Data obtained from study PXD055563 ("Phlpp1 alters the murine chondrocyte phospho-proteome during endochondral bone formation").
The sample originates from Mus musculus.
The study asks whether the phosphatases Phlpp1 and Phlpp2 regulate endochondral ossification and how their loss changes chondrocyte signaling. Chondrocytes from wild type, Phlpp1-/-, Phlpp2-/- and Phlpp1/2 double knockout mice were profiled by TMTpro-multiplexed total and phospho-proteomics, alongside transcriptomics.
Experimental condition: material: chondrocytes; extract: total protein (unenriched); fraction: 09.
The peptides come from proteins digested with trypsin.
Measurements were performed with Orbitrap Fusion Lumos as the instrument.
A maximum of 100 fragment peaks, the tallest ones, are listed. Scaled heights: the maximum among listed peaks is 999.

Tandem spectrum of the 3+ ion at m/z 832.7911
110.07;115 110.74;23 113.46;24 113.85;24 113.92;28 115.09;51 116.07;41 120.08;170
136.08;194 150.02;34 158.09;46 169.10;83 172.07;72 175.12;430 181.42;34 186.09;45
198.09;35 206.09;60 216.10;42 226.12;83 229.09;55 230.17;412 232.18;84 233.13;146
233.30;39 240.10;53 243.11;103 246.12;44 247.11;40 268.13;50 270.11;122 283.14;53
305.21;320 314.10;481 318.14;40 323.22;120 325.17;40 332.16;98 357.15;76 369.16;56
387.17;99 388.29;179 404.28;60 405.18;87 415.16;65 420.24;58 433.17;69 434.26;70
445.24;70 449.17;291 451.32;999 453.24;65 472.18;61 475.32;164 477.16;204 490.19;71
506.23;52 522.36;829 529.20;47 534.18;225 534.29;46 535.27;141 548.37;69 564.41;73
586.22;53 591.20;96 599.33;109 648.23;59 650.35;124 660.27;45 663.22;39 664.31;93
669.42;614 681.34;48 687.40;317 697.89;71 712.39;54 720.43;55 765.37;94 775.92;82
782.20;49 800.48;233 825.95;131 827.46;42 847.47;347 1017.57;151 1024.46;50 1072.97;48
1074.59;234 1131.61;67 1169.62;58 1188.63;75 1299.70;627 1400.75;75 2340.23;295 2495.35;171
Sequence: (tmtpro)-DDEK(tmtpro)TPQGAVPAYLLDR
Conf.: confident, 99%
Molecular formula: C98[13C]14H180N24[15N]4O35
Explained intensity: 25%
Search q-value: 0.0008
Source protein: Ribosome biogenesis protein NSA2 homolog (Nsa2, Q9CR47)
Location: 77-93
Species: Mus musculus
Neutral mass: 2495.351 Da
Residues the ladder does not order: P6-Q7, P11-D16
Identified fragments:
y12+: 1299.70
y1+: 175.12
y7+: 847.47
intact tag: 305.21
y10+: 1074.59
imm Y: 136.08
y9+: 1017.57
b2+: 535.27
b5++: 599.33
internal-PAY: 332.16
b3+: 664.31
b9++: 775.92
y13+: 1400.75
internal-PAYL: 445.24
internal-PQGAV: 453.24
b1+: 420.24
internal-PQG: 283.14
y1-NH3+: 158.09